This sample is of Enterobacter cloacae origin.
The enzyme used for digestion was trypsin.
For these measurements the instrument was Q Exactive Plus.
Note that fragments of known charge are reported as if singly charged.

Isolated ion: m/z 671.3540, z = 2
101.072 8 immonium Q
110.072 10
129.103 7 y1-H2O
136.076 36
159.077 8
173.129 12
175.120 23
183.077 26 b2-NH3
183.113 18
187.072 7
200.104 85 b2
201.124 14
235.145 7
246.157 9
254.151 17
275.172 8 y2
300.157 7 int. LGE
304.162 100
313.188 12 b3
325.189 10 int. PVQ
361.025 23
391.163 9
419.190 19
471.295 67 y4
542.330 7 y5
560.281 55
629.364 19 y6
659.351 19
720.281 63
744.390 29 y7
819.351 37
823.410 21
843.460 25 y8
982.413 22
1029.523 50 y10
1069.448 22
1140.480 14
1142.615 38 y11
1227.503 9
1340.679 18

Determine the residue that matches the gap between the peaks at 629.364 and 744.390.
The two peaks differ by 115.026; this matches aspartate (D), residue mass 115.027.

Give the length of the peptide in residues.
Its length is 13 residues.

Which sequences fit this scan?
AQLGEVDSAPVQK, probability 99%